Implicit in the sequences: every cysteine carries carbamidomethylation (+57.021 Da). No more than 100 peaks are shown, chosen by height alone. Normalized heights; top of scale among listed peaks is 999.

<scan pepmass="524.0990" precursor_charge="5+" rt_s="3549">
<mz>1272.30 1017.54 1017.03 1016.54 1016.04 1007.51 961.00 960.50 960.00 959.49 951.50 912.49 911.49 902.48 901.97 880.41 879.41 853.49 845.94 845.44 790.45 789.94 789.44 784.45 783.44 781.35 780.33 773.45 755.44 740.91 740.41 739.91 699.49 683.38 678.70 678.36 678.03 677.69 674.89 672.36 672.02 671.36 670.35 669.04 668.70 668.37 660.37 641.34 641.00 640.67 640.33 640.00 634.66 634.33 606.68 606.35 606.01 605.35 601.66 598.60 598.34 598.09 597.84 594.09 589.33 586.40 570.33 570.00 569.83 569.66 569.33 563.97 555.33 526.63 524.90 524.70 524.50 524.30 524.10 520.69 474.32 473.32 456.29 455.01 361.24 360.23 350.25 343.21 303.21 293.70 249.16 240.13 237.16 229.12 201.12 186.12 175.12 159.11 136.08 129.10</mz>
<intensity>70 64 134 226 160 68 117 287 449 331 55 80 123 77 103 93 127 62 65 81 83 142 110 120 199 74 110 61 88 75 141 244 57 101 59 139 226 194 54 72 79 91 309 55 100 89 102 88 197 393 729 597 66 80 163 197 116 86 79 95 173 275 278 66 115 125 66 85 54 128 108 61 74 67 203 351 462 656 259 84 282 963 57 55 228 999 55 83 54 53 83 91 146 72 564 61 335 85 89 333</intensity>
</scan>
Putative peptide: DIDRLGIQKVMERTFDLLIGKR - 0.99
Modified residues: none
Molecular formula: C115H198N34O33S
Monoisotopic mass: 2615.4581 Da
Precursor mass error: +0.2 ppm
Intensity explained: 74%
Cleavages seen: 13 of 21
Source protein: Arginase-2, mitochondrial (ARG2, P78540)
Protein positions: 221-242
Species: Homo sapiens
Observed mass: 2615.459 Da
Explained peaks:
m/z 175.12: y1
m/z 186.12: int(GK)
m/z 201.12: a2
m/z 229.12: b2
m/z 237.16: y4++
m/z 293.70: y5++
m/z 303.21: y2
m/z 343.21: y3-NH3
m/z 350.25: y6++
m/z 360.23: y3
m/z 361.24: y3 M+1
m/z 456.29: y4-NH3
m/z 473.32: y4
m/z 474.32: y4 M+1
m/z 520.69: prec-NH3^5
m/z 524.10: prec^5
m/z 524.30: prec^5 M+1
m/z 524.50: prec^5 M+2
m/z 524.70: prec^5 M+3
m/z 526.63: y13+++
m/z 569.33: y14+++
m/z 569.66: y14+++ M+1
m/z 570.00: y14+++ M+2
m/z 570.33: y14+++ M+3
m/z 586.40: y5
m/z 601.66: b15+++
m/z 640.00: b16+++
m/z 640.33: b16+++ M+1
m/z 640.67: b16+++ M+2
m/z 641.00: b16+++ M+3
m/z 670.35: b6
m/z 671.36: b6 M+1
m/z 672.36: b6 M+2
m/z 677.69: b17+++
m/z 678.03: b17+++ M+1
m/z 678.36: b17+++ M+2
m/z 678.70: b17+++ M+3
m/z 699.49: y6
m/z 739.91: y12++
m/z 740.41: y12++ M+1
m/z 740.91: y12++ M+2
m/z 755.44: a7
m/z 783.44: b7
m/z 784.45: b7 M+1
m/z 789.44: y13++
m/z 789.94: y13++ M+1
m/z 790.45: y13++ M+2
m/z 853.49: y14++
m/z 911.49: b8
m/z 912.49: b8 M+1
m/z 959.49: b16++
m/z 960.00: b16++ M+1
m/z 960.50: b16++ M+2
m/z 961.00: b16++ M+3
m/z 1016.04: b17++
m/z 1016.54: b17++ M+1
m/z 1017.03: b17++ M+2
m/z 1017.54: b17++ M+3

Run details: The sample derives from Homo sapiens. The enzyme used for digestion was trypsin. For these spectra the fragmentation method was HCD.